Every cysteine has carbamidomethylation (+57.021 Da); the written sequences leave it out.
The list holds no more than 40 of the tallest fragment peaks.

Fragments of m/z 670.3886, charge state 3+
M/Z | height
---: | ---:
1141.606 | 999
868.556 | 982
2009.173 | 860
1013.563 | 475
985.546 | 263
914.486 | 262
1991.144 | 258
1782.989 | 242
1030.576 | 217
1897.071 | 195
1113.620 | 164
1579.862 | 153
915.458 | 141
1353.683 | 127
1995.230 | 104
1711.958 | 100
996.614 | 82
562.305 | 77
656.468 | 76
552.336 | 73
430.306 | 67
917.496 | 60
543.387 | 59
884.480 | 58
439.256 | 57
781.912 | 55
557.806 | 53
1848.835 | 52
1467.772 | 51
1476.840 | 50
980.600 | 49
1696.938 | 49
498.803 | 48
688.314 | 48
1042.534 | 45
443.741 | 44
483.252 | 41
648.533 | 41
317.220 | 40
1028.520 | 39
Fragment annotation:
mz,ion
317.220,y3 +LGK
430.306,y4 +I
543.387,y5 +L
656.468,y6 +I
868.556,y8 +PD
996.614,y9 +Q
498.803,y9(2+)
1711.958,y15
1782.989,y16 +A
914.486,b8
1013.563,b9 +V
1141.606,b10 +Q
1353.683,b12 +PD
1579.862,b14 +IL
562.305,b10-H2O(2+)
781.912,b14-NH3(2+)
1113.620,a10
439.256,int(PDIL)
552.336,int(PDILI)
First choice: LLAVHHENVQPDILILGK - 0.99
Molecular formula: C92H153N25O25 | Calculated mass: 2008.1469 Da | Matched intensity: 60% | Measured neutral mass: 2008.144 Da | Residues the ladder does not order: V4-N8, P11-D12, L16-K18

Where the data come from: Organism of origin: Flavobacterium johnsoniae. Cleaved with trypsin. The peptides were measured on timsTOF Pro.